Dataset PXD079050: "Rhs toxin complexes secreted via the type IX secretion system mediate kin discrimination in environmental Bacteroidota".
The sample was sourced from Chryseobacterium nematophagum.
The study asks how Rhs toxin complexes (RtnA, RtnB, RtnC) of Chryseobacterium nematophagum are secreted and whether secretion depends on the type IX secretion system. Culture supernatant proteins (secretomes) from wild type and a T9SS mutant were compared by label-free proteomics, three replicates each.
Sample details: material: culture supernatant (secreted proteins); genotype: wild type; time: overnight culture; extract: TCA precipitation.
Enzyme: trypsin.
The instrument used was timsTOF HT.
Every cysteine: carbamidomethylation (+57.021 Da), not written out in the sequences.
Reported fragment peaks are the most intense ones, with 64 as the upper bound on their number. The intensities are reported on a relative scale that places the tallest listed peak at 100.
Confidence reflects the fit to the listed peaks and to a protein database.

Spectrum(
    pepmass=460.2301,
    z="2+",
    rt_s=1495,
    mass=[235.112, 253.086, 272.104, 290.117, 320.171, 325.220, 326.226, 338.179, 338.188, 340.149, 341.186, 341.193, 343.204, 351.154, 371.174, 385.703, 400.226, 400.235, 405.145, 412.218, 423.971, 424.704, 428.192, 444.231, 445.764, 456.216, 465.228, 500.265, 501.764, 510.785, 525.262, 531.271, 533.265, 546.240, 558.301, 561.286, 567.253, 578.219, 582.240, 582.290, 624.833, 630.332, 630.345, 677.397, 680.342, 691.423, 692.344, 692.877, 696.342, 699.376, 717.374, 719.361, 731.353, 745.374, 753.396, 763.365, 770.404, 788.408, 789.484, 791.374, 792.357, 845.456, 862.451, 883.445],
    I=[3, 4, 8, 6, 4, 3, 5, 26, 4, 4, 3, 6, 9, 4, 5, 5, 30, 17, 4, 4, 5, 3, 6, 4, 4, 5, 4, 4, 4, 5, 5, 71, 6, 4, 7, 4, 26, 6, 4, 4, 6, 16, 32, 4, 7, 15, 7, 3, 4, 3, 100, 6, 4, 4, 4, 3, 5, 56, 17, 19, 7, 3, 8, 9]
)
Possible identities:
  MASVMGAPR: 0.99
Modified residues: none
Theoretical neutral mass: 918.4415 Da
Matched intensity: 48%
Bond coverage: 6 of 8
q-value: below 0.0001
Source protein: Serine protease (D1632_04990, A0A3M7LCP5)
Residues the ladder does not order: A7-R9
Labelled peaks:
- 272.10: b3-H2O
- 290.12: b3
- 343.20: y3
- 371.17: b4-H2O
- 385.70: y8-H2O^2+
- 400.23: y4
- 531.27: y5
- 630.35: y6
- 717.37: y7
- 770.40: y8-H2O
- 788.41: y8